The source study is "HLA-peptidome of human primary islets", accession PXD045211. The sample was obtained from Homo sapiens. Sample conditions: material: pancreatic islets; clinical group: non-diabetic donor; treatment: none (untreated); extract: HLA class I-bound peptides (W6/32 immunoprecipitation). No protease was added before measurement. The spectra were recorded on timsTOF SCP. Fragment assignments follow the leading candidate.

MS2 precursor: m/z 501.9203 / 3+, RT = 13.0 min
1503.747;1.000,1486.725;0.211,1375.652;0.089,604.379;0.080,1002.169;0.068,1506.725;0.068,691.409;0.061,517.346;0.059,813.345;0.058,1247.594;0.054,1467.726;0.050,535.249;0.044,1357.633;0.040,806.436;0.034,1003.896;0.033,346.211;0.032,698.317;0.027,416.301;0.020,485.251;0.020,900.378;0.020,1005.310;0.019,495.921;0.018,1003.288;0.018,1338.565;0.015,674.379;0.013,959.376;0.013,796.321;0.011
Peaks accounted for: {"y3 +IRK": 416.301, "y4 +T": 517.346, "y5 +S": 604.379, "y6 +S": 691.409, "y6++": 346.211, "y7 +D": 806.436, "y8++ +Y": 485.251, "y10 +YD": 1247.594, "y11 +Q": 1375.652, "b4": 535.249, "b5 +Y": 698.317, "b6 +D": 813.345, "b7 +S": 900.378, "b11": 1357.633, "y6-NH3": 674.379, "b6-NH3": 796.321, "precursor-H2O+++": 495.921, "precursor": 1503.747}
First choice: KQYDYDSSTIRK
P(correct): 99%
Modifications: none
Molecular formula: C65H102N18O23
Calculated monoisotopic mass: 1502.7365 Da
Mass error: +1.7 ppm
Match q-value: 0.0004
Taxon: Homo sapiens
Order taken from the database: Y3-D4, I10-R11